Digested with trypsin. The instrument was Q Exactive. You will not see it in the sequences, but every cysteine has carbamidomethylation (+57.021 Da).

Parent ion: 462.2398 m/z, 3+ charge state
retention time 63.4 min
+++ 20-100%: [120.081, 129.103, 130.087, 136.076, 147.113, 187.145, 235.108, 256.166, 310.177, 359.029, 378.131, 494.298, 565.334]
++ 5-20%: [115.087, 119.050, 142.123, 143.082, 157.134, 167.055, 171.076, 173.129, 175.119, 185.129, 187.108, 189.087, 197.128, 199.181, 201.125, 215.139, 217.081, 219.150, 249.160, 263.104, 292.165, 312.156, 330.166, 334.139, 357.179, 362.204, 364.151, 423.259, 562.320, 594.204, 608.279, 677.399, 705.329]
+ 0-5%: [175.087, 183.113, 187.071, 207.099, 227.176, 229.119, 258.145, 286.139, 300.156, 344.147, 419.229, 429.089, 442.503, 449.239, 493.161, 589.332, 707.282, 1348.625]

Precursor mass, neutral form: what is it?
The value is 1383.698 Da, the product of (m/z − 1.00728) and 3.

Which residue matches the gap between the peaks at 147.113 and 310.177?
They sit 163.064 apart, and that matches tyrosine (Y) (residue mass 163.063).

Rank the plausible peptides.
#1 ITDFDDLAAIYK | 99%

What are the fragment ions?
115.087 [internal AA-CO]; 120.081 [immonium F]; 129.103 [y1-H2O]; 130.087 [y1-NH3]; 136.076 [immonium Y]; 143.082 [internal AA]; 147.113 [y1]; 157.134 [internal LA-CO]; 185.129 [internal LA]; 187.145 [a2]; 189.087 [internal TD-CO]; 197.128 [b2-H2O]; 201.125 [internal DL-CO]; 215.139 [b2]; 217.081 [internal TD]; 229.119 [internal DL]; 235.108 [internal DF-CO]; 256.166 [internal LAA]; 263.104 [internal DF]; 292.165 [y2-H2O]; 300.156 [internal DLA]; 310.177 [y2]; 312.156 [b3-H2O]; 330.166 [b3]; 344.147 [internal DDL]; 364.151 [internal TDF]; 378.131 [internal DFD]; 419.229 [internal AAIY]; 423.259 [y3]; 494.298 [y4]; 565.334 [y5]; 707.282 [b6]

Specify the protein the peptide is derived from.
Cytoplasmic filament protein A (cfpA, Q9RR47, Treponema phagedenis), residues 436 to 447.